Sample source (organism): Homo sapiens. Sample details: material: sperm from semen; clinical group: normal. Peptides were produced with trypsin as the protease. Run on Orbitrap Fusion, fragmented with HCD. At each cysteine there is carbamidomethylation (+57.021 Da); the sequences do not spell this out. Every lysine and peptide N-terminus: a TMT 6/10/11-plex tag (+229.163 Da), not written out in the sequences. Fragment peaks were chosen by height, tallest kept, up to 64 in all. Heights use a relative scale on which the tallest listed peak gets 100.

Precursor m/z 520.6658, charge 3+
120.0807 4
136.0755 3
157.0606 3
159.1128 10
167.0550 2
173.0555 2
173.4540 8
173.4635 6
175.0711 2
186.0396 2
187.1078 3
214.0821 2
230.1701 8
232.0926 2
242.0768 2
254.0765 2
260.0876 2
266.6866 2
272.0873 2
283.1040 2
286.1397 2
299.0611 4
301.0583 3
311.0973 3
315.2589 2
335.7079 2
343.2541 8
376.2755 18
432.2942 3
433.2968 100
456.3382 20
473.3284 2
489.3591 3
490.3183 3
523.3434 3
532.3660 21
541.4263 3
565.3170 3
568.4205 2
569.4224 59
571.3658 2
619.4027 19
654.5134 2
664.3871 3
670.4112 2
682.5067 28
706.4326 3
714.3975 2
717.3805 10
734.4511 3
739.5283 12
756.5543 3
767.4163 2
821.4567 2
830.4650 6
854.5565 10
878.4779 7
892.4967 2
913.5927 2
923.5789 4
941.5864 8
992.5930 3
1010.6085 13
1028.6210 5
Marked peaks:
  376.28 y1+ +K
  433.30 y2+ +G
  532.37 y3+ +V
  266.69 y3++
  619.40 y4+ +S
  706.43 y5+ +S
  821.46 y6+ +N[Deamidated]
  878.48 y7+ +G
  343.25 b1+ +L
  456.34 b2+ +L
  569.42 b3+ +L
  682.51 b4+ +I
  739.53 b5+ +G
  854.56 b6+ +N[Deamidated]
  941.59 b7+ +S
  1028.62 b8+ +S
  923.58 b7-H2O+
  1010.61 b8-H2O+
  315.26 a1+
  541.43 a3+
  654.51 a4+
  913.59 a7+
  157.06 SS-H2O internal
  159.11 SV-CO internal
  173.06 GN[Deamidated] internal
  175.07 SS internal
  187.11 SV internal
  242.08 GN[Deamidated]S-H2O internal
  260.09 GN[Deamidated]S internal
  286.14 IGN[Deamidated] internal
  230.17 cleaved tag
Best candidate: LLLIGN[Deamidated]SSVGK
Certainty: 35%
Runners-up: LLIIGN[Deamidated]SSVGK, probability 30%; ILIIGN[Deamidated]SSVGK, probability 30%